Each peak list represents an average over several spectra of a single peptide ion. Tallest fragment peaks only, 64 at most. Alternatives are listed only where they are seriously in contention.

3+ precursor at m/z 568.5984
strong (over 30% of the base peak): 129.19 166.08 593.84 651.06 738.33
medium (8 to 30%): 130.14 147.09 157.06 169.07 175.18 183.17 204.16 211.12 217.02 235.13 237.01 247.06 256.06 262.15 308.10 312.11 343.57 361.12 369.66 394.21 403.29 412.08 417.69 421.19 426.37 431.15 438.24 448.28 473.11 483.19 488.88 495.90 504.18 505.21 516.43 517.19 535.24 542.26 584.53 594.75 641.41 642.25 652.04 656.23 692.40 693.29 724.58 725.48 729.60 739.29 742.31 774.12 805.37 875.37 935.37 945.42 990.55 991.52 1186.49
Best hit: GVVM(ox)N(deam)PVDHPHGGGEGK
Estimated probability: 99%
Calculated monoisotopic mass: 1702.7733 Da
Bonds covered: 11 of 16
From protein: Large ribosomal subunit protein uL2cz/uL2cy (rpl2-A, P17788)
Protein positions: 220-236
Order not fixed by the main ion series: G1-V2, P6-V7, G12-E15
Peak annotations: 129.19 a2 or y1-H2O; 147.09 y1; 157.06 b2; 204.16 y2; 256.06 b3; 369.66 y8^2+; 403.29 b4; 438.24 y9^2+; 495.90 y10^2+; 504.18 y6; 593.84 y12^2+; 641.41 y7; 651.06 y13^2+; 738.33 y8; 739.29 y8 iso1; 875.37 y9; 990.55 y10; 991.52 y10 iso1; 1186.49 y12

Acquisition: Sample source (organism): Zea mays. The fragmentation method was HCD. Fragment m/z values are accurate only to about 0.5.